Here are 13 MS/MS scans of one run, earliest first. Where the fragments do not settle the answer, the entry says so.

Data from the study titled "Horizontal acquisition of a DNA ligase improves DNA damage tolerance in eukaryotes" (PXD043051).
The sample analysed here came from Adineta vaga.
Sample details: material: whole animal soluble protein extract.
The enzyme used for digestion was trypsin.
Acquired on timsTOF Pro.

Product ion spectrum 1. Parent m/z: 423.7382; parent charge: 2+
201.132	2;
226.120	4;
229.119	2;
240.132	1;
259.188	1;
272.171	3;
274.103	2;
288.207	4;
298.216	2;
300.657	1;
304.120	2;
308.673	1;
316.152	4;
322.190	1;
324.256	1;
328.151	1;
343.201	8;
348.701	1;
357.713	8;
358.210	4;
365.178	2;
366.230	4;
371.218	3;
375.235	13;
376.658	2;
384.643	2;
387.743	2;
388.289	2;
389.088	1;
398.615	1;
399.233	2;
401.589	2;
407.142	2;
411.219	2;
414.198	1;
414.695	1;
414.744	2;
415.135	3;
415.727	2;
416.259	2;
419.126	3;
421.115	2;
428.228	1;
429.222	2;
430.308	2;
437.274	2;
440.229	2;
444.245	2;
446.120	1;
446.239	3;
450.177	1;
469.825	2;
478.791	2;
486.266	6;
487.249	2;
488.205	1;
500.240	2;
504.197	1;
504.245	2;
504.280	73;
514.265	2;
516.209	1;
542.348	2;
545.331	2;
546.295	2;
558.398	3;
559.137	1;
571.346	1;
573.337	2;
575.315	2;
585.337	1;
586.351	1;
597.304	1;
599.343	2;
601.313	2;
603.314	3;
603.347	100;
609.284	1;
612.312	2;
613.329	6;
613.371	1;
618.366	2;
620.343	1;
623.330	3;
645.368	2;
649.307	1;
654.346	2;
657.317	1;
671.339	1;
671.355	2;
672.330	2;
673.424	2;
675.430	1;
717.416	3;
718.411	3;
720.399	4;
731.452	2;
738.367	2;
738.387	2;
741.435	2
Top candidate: DKVESLR (very likely)
Precursor mass error: +1.4 ppm
Fragment matches:
226.120,b2-H2O
229.119,int(VE)
288.207,y2
316.152,int(VES)
343.201,b3
357.713,y6-NH3^2
358.210,y3-NH3
366.230,y6^2
375.235,y3
414.744,parent-H2O^2
486.266,y4-H2O
487.249,y4-NH3
504.280,y4
585.337,y5-H2O
603.347,y5
654.346,b6-H2O
731.452,y6

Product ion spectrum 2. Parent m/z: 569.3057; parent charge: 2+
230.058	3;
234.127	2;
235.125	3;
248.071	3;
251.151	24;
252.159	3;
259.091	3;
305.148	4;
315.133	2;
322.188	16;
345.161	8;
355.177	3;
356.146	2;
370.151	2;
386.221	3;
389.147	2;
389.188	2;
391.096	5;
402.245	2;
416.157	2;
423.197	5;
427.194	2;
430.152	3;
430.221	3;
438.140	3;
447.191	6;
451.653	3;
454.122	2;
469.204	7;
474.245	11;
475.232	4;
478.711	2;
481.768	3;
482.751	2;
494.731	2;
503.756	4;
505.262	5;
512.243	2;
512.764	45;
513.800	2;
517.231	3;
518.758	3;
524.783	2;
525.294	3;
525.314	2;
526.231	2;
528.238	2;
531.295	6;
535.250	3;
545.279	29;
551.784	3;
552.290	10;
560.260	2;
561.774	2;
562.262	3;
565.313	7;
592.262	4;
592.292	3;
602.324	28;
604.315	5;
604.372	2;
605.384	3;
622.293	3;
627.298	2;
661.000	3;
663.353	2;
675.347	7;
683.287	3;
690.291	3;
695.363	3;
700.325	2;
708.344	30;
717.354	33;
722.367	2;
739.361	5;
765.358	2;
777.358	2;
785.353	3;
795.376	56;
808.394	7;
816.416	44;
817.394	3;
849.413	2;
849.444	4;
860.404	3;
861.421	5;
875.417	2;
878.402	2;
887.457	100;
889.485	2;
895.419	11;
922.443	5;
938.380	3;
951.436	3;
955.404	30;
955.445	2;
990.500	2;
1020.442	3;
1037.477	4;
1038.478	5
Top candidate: LHAVDAQVER (very likely)
Precursor mass error: +2.7 ppm
Fragment matches:
251.151,b2
315.133,int(DAQ)
322.188,b3
423.197,int(HAVD)
503.756,y9-H2O^2
512.764,y9^2
531.295,y4
602.324,y5
700.325,y6-NH3
717.354,y6
816.416,y7
887.457,y8

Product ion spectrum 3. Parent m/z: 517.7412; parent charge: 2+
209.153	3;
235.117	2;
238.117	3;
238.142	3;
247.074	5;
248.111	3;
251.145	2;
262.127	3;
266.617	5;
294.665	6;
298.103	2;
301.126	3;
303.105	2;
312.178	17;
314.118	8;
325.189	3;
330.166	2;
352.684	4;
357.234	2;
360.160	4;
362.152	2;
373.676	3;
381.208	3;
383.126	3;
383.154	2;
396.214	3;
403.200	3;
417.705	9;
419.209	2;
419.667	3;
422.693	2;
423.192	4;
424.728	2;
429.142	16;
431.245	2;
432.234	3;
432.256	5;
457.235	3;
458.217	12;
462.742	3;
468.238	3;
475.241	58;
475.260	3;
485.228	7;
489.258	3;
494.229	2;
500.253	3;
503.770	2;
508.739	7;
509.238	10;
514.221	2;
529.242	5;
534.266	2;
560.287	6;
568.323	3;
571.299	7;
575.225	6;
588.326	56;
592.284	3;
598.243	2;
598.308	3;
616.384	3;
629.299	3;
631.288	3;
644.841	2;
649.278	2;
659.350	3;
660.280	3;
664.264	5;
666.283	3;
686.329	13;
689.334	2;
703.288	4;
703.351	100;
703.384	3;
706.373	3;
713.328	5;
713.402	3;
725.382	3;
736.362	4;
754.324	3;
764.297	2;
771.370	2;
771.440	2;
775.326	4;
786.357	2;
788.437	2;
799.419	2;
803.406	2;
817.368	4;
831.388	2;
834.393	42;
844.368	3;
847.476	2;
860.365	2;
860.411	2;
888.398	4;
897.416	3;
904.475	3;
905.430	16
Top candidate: EAMDLYHR (near certain)
Precursor mass error: +2.6 ppm
Fragment matches:
247.074,int(MD)
294.665,y4^2
312.178,y2
314.118,b3-H2O
360.160,int(MDL)
429.142,b4-H2O
458.217,y3-NH3
475.241,y3
508.739,parent-H2O^2
529.242,int(DLYH)
571.299,y4-NH3
588.326,y4
686.329,y5-NH3
703.351,y5
817.368,y6-NH3
834.393,y6
860.365,b7
888.398,y7-NH3
905.430,y7

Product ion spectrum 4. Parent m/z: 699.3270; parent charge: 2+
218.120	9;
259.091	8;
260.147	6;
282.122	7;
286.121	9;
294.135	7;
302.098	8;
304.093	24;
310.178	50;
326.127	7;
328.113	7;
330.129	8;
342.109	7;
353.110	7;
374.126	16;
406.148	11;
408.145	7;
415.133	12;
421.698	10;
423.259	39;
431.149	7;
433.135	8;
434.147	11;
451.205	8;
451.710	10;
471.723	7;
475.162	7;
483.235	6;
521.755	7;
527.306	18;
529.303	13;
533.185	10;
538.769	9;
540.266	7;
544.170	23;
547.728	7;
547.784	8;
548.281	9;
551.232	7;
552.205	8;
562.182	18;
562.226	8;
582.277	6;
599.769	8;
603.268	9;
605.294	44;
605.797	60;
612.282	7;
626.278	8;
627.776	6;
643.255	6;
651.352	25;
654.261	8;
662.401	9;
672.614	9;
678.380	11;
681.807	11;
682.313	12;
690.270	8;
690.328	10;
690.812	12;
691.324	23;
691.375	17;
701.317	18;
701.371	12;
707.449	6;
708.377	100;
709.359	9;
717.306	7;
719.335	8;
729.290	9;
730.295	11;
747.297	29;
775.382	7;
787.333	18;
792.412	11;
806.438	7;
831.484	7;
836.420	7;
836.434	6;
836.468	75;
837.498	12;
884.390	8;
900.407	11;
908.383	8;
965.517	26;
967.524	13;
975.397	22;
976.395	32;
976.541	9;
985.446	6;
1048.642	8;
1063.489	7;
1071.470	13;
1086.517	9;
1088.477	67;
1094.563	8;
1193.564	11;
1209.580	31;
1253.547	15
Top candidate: no peptide assigned

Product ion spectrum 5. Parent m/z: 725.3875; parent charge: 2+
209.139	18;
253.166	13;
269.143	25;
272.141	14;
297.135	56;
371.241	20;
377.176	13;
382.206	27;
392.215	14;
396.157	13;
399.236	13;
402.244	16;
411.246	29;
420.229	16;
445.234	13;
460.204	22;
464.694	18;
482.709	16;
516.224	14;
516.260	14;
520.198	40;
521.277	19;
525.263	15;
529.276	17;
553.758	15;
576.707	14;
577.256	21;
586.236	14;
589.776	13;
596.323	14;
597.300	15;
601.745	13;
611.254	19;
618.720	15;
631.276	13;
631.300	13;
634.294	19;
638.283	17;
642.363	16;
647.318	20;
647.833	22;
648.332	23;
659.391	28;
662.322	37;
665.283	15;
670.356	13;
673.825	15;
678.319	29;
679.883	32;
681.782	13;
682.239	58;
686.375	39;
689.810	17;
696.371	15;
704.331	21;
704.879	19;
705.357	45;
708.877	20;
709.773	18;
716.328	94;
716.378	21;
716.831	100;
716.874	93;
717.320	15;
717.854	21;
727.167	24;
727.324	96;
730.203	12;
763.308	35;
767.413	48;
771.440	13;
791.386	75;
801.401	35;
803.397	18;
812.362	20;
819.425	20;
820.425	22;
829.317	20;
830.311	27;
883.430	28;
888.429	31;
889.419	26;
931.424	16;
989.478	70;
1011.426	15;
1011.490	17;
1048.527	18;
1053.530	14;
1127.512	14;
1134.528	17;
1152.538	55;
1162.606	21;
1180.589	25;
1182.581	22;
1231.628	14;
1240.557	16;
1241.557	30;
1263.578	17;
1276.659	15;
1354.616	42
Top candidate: IREFIC[Carbamidomethyl]QTINR (toss-up)
Fragment matches:
253.166,b2-NH3
371.241,a3
382.206,b3-NH3
399.236,b3
402.244,y3
516.260,b8-NH3^2
529.276,b4-NH3
642.363,b5-NH3
659.391,b5
716.378,parent-H2O^2
716.874,parent-NH3^2
791.386,y6
819.425,b6
1048.527,b8
1180.589,y9
Probably mixed in: HANDEDFVTC[Carbamidomethyl]LK (2+, m/z 724.83): y3 420.229, y4 521.277, y6 767.413, b7 829.317, y8 1011.490, y10 1240.557

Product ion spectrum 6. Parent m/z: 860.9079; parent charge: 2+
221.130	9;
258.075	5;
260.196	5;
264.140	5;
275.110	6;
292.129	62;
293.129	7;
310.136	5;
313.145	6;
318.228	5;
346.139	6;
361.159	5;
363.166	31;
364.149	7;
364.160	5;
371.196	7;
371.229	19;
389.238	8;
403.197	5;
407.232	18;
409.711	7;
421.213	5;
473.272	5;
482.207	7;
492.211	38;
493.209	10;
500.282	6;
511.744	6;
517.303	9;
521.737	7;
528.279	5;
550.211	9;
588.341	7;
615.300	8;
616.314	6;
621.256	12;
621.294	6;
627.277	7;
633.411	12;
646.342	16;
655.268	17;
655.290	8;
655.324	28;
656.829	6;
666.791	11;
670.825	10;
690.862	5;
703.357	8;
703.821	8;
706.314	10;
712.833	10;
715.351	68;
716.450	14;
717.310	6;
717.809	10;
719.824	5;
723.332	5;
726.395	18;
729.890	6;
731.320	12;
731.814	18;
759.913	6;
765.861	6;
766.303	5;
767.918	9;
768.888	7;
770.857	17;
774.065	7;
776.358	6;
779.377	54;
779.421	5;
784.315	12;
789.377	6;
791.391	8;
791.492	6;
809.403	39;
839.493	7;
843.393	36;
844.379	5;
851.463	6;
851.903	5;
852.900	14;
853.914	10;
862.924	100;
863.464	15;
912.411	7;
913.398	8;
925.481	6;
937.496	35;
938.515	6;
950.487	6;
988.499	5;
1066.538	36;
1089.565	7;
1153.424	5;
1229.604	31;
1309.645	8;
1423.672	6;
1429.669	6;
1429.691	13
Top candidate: none found

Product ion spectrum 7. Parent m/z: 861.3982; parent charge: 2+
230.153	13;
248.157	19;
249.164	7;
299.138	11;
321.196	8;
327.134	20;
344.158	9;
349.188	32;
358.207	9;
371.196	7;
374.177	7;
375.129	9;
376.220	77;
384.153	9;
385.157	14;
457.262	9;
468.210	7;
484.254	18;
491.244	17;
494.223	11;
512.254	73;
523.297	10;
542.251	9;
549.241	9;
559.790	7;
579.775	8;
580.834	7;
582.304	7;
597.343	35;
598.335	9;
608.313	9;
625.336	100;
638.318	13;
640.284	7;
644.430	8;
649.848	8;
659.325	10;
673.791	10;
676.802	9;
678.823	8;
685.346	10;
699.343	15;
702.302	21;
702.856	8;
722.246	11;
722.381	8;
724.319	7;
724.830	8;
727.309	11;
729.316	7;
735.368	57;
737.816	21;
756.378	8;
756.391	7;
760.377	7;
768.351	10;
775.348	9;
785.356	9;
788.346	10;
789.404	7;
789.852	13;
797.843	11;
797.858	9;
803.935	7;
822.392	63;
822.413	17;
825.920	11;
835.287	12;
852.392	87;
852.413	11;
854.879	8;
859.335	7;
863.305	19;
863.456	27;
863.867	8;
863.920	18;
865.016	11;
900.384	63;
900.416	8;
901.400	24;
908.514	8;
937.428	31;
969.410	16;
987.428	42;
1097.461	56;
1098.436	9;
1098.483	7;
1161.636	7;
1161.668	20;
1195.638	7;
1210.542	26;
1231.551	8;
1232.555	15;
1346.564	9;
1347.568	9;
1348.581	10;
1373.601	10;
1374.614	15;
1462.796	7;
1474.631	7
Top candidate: unassigned

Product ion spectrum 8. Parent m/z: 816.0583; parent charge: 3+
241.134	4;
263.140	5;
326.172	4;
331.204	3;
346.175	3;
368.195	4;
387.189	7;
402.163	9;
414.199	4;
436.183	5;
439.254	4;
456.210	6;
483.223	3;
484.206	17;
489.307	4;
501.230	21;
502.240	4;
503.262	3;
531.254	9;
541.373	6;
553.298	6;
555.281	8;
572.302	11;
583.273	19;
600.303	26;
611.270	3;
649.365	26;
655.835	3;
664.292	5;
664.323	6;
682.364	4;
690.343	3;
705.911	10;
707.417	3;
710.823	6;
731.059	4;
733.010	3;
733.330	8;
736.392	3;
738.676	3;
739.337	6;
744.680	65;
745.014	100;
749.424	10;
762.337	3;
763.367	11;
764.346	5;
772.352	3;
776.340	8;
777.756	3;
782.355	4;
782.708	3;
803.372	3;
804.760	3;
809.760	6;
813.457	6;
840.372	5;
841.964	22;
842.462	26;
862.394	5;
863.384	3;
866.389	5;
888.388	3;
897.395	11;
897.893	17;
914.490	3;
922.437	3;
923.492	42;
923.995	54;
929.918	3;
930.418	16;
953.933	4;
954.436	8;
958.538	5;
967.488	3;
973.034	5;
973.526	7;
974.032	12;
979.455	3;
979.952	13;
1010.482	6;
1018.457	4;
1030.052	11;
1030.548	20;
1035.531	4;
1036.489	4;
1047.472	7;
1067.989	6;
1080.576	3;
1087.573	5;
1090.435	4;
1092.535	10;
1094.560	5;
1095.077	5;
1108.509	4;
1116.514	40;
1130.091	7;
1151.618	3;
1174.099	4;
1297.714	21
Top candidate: TLPDLLNQMQASGNANDDKSGEK (very likely)
Precursor mass error: +3.6 ppm
Fragment matches:
611.270,y12^2
710.823,y14^2
744.680,y21^3
745.014,y21^3 iso1
749.424,b7-H2O
776.340,y15^2
840.372,y16^2
888.388,y17-H2O^2
897.395,y17^2
897.893,y17^2 iso1
953.933,y18^2
954.436,y18^2 iso1
1010.482,y19^2
1067.989,y20^2
1116.514,y21^2
Probably mixed in: VSAENLYGQSVPLEC[Carbamidomethyl]EKPIIAK (3+, m/z 815.76): b4 387.189, b5 501.230, y5 541.373, y8 958.538, y11 1297.714

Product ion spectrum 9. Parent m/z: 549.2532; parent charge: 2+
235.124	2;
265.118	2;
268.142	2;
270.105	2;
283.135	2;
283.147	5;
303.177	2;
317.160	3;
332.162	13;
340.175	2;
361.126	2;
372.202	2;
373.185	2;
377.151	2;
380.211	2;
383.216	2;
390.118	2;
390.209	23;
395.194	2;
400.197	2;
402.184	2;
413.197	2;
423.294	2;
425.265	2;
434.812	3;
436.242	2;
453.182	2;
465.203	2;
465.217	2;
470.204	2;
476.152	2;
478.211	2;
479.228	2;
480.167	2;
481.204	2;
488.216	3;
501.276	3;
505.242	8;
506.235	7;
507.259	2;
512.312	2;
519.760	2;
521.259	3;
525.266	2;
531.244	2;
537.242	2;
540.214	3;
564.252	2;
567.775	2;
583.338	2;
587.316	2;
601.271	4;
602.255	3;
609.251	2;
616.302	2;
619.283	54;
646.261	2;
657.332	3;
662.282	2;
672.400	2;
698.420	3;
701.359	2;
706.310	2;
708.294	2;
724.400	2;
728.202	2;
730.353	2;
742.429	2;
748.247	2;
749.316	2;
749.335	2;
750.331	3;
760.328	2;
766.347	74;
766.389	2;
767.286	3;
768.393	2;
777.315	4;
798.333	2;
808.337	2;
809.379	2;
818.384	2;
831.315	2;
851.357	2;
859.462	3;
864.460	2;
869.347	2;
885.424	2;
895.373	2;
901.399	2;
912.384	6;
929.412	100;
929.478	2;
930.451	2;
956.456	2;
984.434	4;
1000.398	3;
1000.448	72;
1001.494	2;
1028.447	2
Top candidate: unidentified

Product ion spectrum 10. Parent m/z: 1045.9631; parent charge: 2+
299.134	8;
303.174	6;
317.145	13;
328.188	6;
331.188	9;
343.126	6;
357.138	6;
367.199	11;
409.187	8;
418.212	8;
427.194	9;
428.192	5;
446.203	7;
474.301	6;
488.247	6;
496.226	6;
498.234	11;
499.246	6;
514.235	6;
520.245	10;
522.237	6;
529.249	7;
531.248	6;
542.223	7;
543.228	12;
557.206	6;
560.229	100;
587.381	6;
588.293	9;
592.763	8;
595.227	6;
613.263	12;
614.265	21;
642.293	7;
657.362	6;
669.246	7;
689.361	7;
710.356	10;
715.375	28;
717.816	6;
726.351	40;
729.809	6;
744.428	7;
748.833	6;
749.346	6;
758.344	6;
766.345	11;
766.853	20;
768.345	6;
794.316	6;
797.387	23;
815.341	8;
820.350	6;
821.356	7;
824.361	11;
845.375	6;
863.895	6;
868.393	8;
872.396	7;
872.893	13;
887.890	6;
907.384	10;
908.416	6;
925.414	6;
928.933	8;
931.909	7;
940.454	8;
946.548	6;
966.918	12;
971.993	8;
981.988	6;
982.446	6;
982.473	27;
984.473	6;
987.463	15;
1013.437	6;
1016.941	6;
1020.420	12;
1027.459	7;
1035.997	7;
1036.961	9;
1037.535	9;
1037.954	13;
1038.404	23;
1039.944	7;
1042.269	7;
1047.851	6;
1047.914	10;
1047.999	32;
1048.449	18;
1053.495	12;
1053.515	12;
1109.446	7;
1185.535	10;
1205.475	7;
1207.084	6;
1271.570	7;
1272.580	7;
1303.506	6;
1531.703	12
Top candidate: not identified

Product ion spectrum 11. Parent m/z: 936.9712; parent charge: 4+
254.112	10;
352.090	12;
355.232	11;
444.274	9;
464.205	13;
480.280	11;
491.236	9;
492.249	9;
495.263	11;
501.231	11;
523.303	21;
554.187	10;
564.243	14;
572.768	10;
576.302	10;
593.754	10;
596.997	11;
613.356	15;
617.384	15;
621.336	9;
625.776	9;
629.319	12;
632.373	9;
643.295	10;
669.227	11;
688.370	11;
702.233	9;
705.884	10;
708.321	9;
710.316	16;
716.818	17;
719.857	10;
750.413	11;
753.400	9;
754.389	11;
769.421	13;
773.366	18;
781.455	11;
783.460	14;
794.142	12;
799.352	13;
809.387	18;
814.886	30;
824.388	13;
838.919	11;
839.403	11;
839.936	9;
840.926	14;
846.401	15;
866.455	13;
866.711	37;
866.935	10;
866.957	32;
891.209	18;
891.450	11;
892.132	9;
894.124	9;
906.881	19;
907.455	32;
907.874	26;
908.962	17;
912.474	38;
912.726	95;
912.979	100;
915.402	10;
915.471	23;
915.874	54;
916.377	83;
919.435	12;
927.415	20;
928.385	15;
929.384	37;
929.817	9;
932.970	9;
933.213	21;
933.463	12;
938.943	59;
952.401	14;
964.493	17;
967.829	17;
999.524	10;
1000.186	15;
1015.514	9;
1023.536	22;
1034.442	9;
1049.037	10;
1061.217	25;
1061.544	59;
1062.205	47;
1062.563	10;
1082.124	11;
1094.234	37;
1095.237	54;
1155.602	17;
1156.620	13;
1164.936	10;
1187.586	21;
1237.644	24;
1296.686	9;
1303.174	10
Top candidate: no peptide assigned

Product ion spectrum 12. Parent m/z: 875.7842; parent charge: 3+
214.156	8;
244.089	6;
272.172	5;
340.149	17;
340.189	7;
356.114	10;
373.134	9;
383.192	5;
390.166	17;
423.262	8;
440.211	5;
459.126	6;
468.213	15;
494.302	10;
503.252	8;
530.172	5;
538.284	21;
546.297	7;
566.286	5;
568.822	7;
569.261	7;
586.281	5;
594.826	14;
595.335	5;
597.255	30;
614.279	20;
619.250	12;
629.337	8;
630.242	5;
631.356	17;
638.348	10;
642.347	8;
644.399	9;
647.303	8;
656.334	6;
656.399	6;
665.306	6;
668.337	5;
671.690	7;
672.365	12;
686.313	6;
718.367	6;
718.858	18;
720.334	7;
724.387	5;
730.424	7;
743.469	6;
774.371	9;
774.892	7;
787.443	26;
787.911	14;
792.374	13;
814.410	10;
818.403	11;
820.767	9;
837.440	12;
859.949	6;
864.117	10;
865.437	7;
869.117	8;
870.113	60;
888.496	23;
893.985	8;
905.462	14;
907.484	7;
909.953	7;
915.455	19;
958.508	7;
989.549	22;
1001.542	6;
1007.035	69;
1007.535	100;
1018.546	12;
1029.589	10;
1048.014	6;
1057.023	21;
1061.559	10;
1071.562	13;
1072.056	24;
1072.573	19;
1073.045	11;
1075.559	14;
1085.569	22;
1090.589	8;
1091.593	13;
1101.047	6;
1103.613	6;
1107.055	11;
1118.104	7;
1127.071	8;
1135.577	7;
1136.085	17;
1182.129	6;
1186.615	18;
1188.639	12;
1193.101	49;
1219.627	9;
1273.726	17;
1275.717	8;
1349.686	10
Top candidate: unidentified

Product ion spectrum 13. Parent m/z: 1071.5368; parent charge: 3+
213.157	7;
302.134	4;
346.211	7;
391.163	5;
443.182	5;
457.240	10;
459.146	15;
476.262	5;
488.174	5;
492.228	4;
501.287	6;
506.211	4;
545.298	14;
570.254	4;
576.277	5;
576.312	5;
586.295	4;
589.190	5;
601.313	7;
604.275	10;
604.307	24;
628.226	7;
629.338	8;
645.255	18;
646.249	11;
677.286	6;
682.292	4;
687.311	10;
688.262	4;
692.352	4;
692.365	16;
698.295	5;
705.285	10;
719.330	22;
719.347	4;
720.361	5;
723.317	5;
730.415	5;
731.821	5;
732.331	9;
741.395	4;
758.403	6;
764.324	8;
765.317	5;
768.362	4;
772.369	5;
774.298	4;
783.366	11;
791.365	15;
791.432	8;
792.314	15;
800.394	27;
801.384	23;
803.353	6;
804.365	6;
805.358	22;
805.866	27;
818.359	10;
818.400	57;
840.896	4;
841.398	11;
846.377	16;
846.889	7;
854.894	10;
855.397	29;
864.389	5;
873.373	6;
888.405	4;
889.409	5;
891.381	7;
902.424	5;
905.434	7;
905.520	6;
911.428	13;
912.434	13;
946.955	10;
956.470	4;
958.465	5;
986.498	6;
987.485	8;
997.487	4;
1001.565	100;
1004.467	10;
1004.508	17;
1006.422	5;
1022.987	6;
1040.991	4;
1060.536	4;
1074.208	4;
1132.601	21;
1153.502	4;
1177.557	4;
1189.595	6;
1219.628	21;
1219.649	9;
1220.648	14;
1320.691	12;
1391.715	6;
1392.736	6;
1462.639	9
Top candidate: unknown